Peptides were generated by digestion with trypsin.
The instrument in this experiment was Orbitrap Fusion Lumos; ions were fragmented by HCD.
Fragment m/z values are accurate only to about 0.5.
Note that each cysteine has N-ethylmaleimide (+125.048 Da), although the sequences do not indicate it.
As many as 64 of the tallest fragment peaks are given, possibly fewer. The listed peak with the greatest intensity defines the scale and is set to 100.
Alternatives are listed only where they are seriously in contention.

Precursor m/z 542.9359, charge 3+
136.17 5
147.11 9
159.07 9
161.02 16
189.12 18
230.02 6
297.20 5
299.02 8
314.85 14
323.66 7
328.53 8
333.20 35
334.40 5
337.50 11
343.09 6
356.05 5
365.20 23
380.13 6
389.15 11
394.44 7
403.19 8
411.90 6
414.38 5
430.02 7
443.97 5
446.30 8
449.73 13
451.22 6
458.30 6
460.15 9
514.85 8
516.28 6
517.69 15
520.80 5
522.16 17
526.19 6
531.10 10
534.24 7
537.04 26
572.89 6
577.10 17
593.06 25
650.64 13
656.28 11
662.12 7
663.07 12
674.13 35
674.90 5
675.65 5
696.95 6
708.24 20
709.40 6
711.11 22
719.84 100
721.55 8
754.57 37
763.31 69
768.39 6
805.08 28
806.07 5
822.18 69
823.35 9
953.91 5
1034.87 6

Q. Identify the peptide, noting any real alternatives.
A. TSIRDTMNDFIWK - 99%

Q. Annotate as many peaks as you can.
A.
147.11 → y1
333.20 → y2
593.06 → y4
297.20 → y4^2
708.24 → y5
822.18 → y6
663.07 → y10^2
719.84 → y11^2
763.31 → y12^2
189.12 → b2
674.13 → b6
337.50 → b6^2
805.08 → b7
460.15 → b8^2
517.69 → b9^2
314.85 → y2-H2O
161.02 → a2
537.04 → precursor-H2O^3
159.07 → imm. W
709.40 → y5 M+1
806.07 → b7 M+1
823.35 → y6 M+1

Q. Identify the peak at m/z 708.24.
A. m/z 708.24 represents y5, namely the last 5 residues (DFIWK), charge 1+.